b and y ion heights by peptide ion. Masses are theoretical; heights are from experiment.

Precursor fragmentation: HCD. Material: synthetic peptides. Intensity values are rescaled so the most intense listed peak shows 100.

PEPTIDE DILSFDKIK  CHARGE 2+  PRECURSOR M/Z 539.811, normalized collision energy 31
[147.113, 14][y1] [229.118, 67][b2] [260.197, 6][y2] [342.202, 14][b3] [369.213, 3][y6^2] [388.292, 11][y3] [425.755, 30][y7^2] [429.234, 6][b4]
[482.297, 5][y8^2] [503.319, 13][y4] [650.387, 36][y5] [737.419, 100][y6] [819.425, 2][b7] [850.503, 87][y7] [932.509, 6][b8]

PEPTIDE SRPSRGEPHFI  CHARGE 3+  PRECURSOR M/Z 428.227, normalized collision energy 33
[132.102, 4][y1] [244.140, 7][b2] [279.170, 12][y2] [292.667, 3][b5^2] [321.178, 3][b6^2] [385.699, 29][b7^2] [416.229, 1][y3] [428.225, 5][b4]
[434.225, 35][b8^2] [502.755, 100][b9^2] [520.270, 2][y9^2] [576.289, 2][b10^2] [867.443, 4][b8]

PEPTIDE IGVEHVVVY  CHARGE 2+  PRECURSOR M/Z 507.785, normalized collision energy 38
[171.113, 8][b2] [182.081, 74][y1] [268.645, 7][b5^2] [270.181, 3][b3] [281.150, 18][y2] [318.179, 12][b6^2] [399.224, 3][b4] [536.283, 74][b5]
[616.345, 2][y5] [635.351, 100][b6] [734.420, 41][b7] [833.488, 4][b8] [901.478, 2][y8]

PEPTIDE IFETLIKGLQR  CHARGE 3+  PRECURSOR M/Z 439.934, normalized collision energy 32
[175.119, 16][y1] [261.160, 14][b2] [301.193, 8][y5^2] [303.178, 5][y2] [357.735, 9][y6^2] [414.277, 11][y7^2] [416.262, 6][y3] [464.801, 32][y8^2]
[473.283, 76][y4] [491.250, 8][b4] [529.322, 31][y9^2] [601.378, 100][y5] [602.856, 47][y10^2] [604.334, 2][b5] [714.462, 57][y6] [827.546, 22][y7]
[928.594, 26][y8] [1057.636, 3][y9]

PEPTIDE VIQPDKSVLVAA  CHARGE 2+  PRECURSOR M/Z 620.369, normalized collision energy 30
[161.092, 100][y2] [213.160, 18][b2] [260.160, 17][y3] [341.218, 61][b3] [434.250, 6][b8^2] [438.271, 3][b4] [450.263, 12][y9^2] [490.792, 10][b9^2]
[540.327, 4][b10^2] [575.845, 10][b11^2] [681.393, 1][b6] [687.440, 3][y7] [768.425, 3][b7] [802.467, 3][y8] [867.493, 14][b8] [899.520, 86][y9]
[980.578, 31][b9] [1079.646, 11][b10]

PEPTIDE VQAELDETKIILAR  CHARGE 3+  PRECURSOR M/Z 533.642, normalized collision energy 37
[175.119, 36][y1] [228.134, 46][b2] [246.156, 20][y2] [299.171, 8][b3] [357.255, 11][y6^2] [359.240, 38][y3] [407.779, 10][y7^2] [472.324, 80][y4]
[529.814, 33][y9^2] [585.408, 100][y5] [586.356, 31][y10^2] [650.877, 14][y11^2] [686.396, 41][y12^2] [713.503, 53][y6] [814.551, 57][y7] [943.594, 40][y8]
[1058.620, 65][y9] [1171.704, 26][y10] [1300.747, 6][y11]

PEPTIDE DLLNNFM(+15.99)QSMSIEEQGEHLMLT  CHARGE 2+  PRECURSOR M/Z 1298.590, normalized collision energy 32
[229.118, 100][b2] [233.150, 7][y2] [342.202, 42][b3] [456.245, 25][b4] [570.288, 31][b5] [614.333, 45][y5] [717.357, 57][b6] [800.397, 43][y7]
[864.392, 17][b7] [928.456, 17][y8] [992.451, 6][b8] [1057.498, 24][y9] [1186.541, 48][y10] [1299.625, 22][y11] [1386.657, 31][y12] [1517.697, 8][y13]

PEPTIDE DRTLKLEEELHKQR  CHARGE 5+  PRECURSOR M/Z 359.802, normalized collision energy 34
[175.119, 40][y1] [216.140, 4][y3^2] [227.810, 4][y5^3] [272.135, 27][b2] [284.669, 100][y4^2] [303.178, 43][y2] [307.685, 2][b5^2] [341.211, 30][y5^2]
[364.227, 21][b6^2] [372.196, 2][b9^3] [373.183, 26][b3] [405.733, 11][y6^2] [428.748, 7][b7^2] [431.272, 74][y3] [437.246, 2][y10^3] [470.254, 7][y7^2]
[486.267, 27][b4] [493.269, 2][b8^2] [534.775, 4][y8^2] [568.331, 22][y4] [591.317, 5][y9^2] [614.362, 13][b5] [681.415, 4][y5] [810.458, 1][y6]
[939.501, 1][y7]

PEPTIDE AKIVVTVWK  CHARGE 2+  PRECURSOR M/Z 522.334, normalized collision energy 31
[147.113, 9][y1] [200.139, 61][b2] [313.223, 25][b3] [333.192, 36][y2] [412.292, 7][b4] [432.261, 11][y3] [486.816, 15][y8^2] [511.360, 4][b5]
[533.308, 18][y4] [612.408, 2][b6] [632.377, 33][y5] [711.476, 3][b7] [731.445, 73][y6] [844.529, 100][y7]

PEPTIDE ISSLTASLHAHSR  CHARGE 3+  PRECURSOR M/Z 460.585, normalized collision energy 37
[175.119, 24][y1] [200.109, 1][y3^2] [201.123, 47][b2] [262.151, 26][y2] [288.155, 7][b3] [304.157, 43][y5^2] [360.699, 12][y6^2] [399.210, 45][y3]
[404.215, 25][y7^2] [439.733, 25][y8^2] [470.247, 91][y4] [490.257, 38][y9^2] [546.799, 7][y10^2] [607.306, 100][y5] [633.831, 5][y12^2] [660.356, 1][b7]
[720.390, 35][y6] [807.422, 79][y7] [878.459, 66][y8] [979.507, 64][y9] [1092.591, 5][y10]

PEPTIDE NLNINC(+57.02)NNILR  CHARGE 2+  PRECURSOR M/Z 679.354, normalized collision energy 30
[175.119, 15][y1] [228.134, 70][b2] [288.203, 14][y2] [342.177, 34][b3] [401.287, 6][y3] [455.261, 10][b4] [515.330, 4][y4] [565.790, 3][y9^2]
[569.304, 1][b5] [622.332, 2][y10^2] [629.373, 11][y5] [729.335, 2][b6] [789.404, 30][y6] [903.447, 100][y7] [1016.531, 46][y8] [1130.573, 69][y9]

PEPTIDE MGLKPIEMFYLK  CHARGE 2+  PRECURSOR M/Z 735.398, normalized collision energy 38
[147.113, 67][y1] [189.069, 65][b2] [260.197, 51][y2] [302.153, 26][b3] [385.217, 5][b7^2] [423.260, 41][y3] [430.248, 6][b4] [450.738, 2][b8^2]
[520.778, 7][y8^2] [527.301, 7][b5] [570.329, 34][y4] [584.825, 4][y9^2] [640.385, 3][b6] [669.878, 2][y11^2] [701.369, 28][y5] [769.428, 25][b7]
[830.412, 26][y6] [900.468, 32][b8] [943.496, 13][y7] [1040.548, 100][y8] [1047.537, 24][b9] [1168.643, 8][y9] [1210.600, 5][b10]

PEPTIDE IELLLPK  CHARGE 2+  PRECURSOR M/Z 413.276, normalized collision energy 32
[147.113, 8][y1] [243.134, 39][b2] [244.166, 100][y2] [356.218, 25][b3] [357.250, 15][y3] [469.302, 3][b4] [470.334, 6][y4] [583.418, 20][y5]
[712.460, 22][y6]

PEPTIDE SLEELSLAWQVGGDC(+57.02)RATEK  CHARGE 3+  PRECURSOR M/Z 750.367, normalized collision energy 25
[147.113, 6][y1] [201.123, 41][b2] [330.166, 16][b3] [382.690, 2][y6^2] [459.209, 16][b4] [497.225, 6][y9^2] [546.759, 4][y10^2] [572.293, 8][b5]
[610.788, 4][y11^2] [659.325, 5][b6] [703.828, 31][y12^2] [739.346, 53][y13^2] [764.372, 3][y6] [795.888, 33][y14^2] [839.404, 100][y15^2] [843.446, 5][b8]
[895.946, 54][y16^2] [960.468, 61][y17^2] [993.442, 5][y9] [1024.989, 99][y18^2] [1081.531, 2][y19^2] [1092.510, 3][y10]